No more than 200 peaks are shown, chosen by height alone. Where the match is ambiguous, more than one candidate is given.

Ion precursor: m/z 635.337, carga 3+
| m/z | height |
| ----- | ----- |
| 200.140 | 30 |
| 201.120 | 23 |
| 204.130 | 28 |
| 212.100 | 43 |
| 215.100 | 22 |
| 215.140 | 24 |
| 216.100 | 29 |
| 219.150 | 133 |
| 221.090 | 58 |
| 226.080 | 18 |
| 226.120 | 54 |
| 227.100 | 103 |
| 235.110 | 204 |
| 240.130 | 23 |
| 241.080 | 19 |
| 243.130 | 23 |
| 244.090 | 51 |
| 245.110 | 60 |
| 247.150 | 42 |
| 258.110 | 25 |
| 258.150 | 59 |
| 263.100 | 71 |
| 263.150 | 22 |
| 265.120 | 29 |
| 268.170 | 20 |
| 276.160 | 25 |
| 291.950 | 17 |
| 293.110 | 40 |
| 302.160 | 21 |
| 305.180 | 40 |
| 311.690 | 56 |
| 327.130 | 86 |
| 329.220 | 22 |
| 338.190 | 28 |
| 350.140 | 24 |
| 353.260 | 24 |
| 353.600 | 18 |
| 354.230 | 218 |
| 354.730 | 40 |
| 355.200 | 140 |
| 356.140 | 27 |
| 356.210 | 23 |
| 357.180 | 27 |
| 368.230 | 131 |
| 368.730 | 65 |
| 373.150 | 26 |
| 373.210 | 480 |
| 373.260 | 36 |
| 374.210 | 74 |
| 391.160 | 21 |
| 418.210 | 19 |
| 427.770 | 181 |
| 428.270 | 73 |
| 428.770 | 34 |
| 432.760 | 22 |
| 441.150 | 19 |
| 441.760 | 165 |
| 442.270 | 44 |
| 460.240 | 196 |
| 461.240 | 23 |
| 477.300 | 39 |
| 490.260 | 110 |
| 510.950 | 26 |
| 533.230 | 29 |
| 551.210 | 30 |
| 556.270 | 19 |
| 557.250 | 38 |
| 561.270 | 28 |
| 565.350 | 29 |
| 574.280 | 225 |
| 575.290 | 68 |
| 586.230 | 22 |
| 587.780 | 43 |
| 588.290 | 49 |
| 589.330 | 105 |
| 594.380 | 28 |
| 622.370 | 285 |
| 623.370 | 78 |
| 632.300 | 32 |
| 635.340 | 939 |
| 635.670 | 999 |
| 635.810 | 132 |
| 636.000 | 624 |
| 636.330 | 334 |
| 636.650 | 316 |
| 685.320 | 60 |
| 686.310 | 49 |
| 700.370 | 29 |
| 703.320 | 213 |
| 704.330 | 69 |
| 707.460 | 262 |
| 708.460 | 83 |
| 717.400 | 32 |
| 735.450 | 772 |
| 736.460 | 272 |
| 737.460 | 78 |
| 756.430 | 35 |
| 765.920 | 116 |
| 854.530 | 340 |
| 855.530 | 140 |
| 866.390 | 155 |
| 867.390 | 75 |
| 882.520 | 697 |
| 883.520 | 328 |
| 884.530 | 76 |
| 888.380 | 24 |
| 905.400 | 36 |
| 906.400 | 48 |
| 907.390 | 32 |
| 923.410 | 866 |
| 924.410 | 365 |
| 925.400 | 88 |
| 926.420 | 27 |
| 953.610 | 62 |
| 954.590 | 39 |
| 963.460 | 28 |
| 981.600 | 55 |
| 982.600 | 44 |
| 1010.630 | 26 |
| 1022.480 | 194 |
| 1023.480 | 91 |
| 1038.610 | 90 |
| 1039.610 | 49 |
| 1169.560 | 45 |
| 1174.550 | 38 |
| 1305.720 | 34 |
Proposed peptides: {"PTRPLGLFVGYENSPEK": 0.99}
Elemental formula: C87H134N22O26
Share of listed intensity explained: 73%
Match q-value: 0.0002
Protein match: medium-chain acyl-CoA ligase (Acsm1, A0A0G2K125)
Location: 502-518
Organism: Rattus norvegicus
Precursor neutral mass: 1902.989 Da
Assigned peaks: 635.67 -> precursor+++ isotope | 635.34 -> precursor+++ | 923.41 -> y8+ | 735.45 -> b7+ | 882.52 -> b8+ | 636.00 -> precursor+++ 2nd isotope | 373.21 -> y3+ | 924.41 -> y8+ isotope | 854.53 -> a8+ | 636.33 -> precursor+++ 3rd isotope | 883.52 -> b8+ isotope | 622.37 -> b6+ | 736.46 -> b7+ isotope | 707.46 -> a7+ | 574.28 -> y5+ | 703.32 -> y6+ | 460.24 -> y4+ | 1022.48 -> y9+ | 441.76 -> b8++ | 866.39 -> y7+ | 855.53 -> a8+ isotope | 355.20 -> y3-H2O+ | 368.23 -> b7++ | 1023.48 -> y9+ isotope | 1038.61 -> b10+ | 708.46 -> a7+ isotope | 737.46 -> b7+ 2nd isotope | 623.37 -> b6+ isotope | 884.53 -> b8+ 2nd isotope | 867.39 -> y7+ isotope | 374.21 -> y3+ isotope | 368.73 -> b7++ isotope | 685.32 -> y6-H2O+ | 258.15 -> y2-H2O+ | 221.09 -> int GY | 311.69 -> b6++ | 981.60 -> b9+ | 686.31 -> y6-NH3+ | 1039.61 -> b10+ isotope | 906.40 -> y8-NH3+ | 1169.56 -> y10+ | 982.60 -> b9+ isotope | 557.25 -> y5-NH3+ | 905.40 -> y8-H2O+ | 565.35 -> b5+ | 276.16 -> y2+ | 461.24 -> y4+ isotope | 432.76 -> b8-H2O++ | 556.27 -> y5-H2O+

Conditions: Biological source: Rattus norvegicus. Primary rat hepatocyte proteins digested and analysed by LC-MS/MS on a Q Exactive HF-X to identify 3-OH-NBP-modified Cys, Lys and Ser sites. Enzymatic digestion was performed using trypsin. Run on Q Exactive HF-X.